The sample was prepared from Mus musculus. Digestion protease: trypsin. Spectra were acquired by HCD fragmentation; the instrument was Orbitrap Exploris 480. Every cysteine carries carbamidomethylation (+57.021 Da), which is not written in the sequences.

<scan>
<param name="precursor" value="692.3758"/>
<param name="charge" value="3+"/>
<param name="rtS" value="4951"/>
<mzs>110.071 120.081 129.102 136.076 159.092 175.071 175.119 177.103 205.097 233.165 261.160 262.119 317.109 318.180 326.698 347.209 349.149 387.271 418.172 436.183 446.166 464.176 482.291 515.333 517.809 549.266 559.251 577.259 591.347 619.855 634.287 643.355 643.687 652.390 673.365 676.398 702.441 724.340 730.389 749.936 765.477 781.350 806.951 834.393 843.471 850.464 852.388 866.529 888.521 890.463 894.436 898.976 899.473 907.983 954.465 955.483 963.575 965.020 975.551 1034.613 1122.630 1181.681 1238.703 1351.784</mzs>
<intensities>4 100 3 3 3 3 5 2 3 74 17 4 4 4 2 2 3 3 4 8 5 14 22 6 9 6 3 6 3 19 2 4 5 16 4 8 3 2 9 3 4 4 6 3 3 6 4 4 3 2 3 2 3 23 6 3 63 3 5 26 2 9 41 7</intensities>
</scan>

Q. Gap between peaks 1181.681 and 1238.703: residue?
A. A difference of 57.022 is observed; it matches glycine (G), residue mass 57.021.

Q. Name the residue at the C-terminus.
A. Residue: arginine (R).

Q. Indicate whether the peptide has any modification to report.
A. Reportable modification: yes; deamidation on N3.

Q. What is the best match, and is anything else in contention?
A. FLN[Deamidated]SGGFIGFAPTIHQIVR - 0.99

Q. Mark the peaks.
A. 175.119: y1 | 387.271: y3 | 515.333: y4 | 652.390: y5 | 326.698: y5^2+ | 765.477: y6 | 866.529: y7 | 963.575: y8 | 482.291: y8^2+ | 1034.613: y9 | 517.809: y9^2+ | 1181.681: y10 | 591.347: y10^2+ | 1238.703: y11 | 619.855: y11^2+ | 1351.784: y12 | 676.398: y12^2+ | 749.936: y13^2+ | 806.951: y15^2+ | 850.464: y16^2+ | 907.983: y17^2+ | 643.355: y18^3+ | 261.160: b2 | 577.259: b6 | 894.436: b9 | 898.976: y17-H2O^2+ | 899.473: y17-NH3^2+ | 559.251: b6-H2O | 233.165: a2 | 549.266: a6 | 177.103: internal GF-CO | 205.097: internal GF | 262.119: internal GGF | 317.109: internal N[Deamidated]SGG | 318.180: internal GFI | 349.149: internal SGGF | 110.071: imm. H | 120.081: imm. F | 643.687: y18^3+ iso1